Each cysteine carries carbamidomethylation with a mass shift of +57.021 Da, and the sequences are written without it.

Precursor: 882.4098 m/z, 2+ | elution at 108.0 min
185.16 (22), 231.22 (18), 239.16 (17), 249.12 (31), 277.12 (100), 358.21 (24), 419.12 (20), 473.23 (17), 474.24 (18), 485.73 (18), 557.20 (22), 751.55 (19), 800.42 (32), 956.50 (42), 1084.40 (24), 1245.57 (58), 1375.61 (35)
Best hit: FEIECEGVEVVDNPK
Estimated confidence: 0.90
Elemental formula: C76H118N18O28S | Theoretical neutral mass: 1762.8084 Da | Mass error: -1.9 ppm | Share of listed intensity explained: 63% | Bond coverage: 6 of 14 | Protein match: FAD/NAD(P)-binding domain-containing protein (aq_407, O66724) | Residues: 123-137 | Protein's organism: Aquifex aeolicus | Observed mass: 1762.805 Da
Peak labels:
185.16 22 ?
231.22 18 ?
239.16 17 ?
249.12 31 a2
277.12 100 b2
358.21 24 y3
419.12 20 int(ECE)
473.23 17 y4
474.24 18 ?
485.73 18 ?
557.20 22 ?
751.55 19 ?
800.42 32 y7
956.50 42 y9
1084.40 24 ?
1245.57 58 y11
1375.61 35 ?

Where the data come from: Sample from Aquifex aeolicus. Sample conditions: strain: VF5; material: cells; medium: SME mineral medium with H2/CO2 and thiosulfate; time: late exponential phase; extract: soluble fraction. The protein sample was treated with trypsin for digestion. Fragment spectra were generated by HCD and measured on Q Exactive.